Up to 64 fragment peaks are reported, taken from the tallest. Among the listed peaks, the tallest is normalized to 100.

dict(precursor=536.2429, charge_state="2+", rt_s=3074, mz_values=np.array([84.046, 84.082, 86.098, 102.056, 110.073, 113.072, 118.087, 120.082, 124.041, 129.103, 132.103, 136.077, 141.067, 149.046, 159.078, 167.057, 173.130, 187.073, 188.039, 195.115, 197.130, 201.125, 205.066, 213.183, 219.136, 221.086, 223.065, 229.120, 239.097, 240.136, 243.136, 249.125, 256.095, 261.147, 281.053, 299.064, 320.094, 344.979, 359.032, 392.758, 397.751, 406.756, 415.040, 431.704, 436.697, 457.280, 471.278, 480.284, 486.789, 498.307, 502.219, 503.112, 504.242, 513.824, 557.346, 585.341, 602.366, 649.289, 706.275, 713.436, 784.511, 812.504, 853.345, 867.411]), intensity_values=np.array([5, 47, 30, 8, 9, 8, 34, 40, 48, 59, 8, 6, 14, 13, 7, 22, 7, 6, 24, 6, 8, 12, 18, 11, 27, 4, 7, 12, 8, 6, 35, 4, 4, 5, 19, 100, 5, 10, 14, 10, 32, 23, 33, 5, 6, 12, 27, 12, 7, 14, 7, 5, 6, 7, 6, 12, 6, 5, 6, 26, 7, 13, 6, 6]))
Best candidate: GM[+15.9949]DEKEFTV (confidence 99%)
Molecular formula: C45H70N10O18S
Calculated mass: 1070.4590 Da
Precursor error: +11.4 ppm
Explained intensity: 24%
Measured neutral mass: 1070.471 Da
Order not shown by the fragments: G1-M2, E4-E6
Fragment ions:
ion	m/z
y1	118.09
y2	219.14
y7	867.41
b2	205.07
b3	320.09
b6	706.28
b7	853.35
y2-H2O	201.13
b2-CH4SO	141.07
b3-CH4SO	256.10
parent-CH4SO^2+	504.24
Imm-E-H2O	84.05
Imm-K-NH3	84.08
Imm-E	102.06
Imm-F	120.08

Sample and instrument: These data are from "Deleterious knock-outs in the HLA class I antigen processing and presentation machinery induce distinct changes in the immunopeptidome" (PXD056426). The sample originates from Homo sapiens. The study examines how knocking out single genes of the HLA class I antigen processing and presentation machinery (B2M, TAP1, TAP2, TAPBP, IRF2, PDIA3, ERAP1, GANAB, SPPL3, CANX, CALR) in isogenic HAP1 cells changes the presented immunopeptidome compared with wild type cells. Three biological replicates per clone were immunoprecipitated for HLA-I peptides and measured by DDA and DIA, alongside shotgun proteomics. Sample conditions: strain: HAP1; material: cultured cells; extract: HLA class I immunopeptides (W6/32 immunoprecipitation). Digestion: none; peptides measured without protease treatment. Mass spectrometer: Q Exactive HF. Fragmentation method: HCD.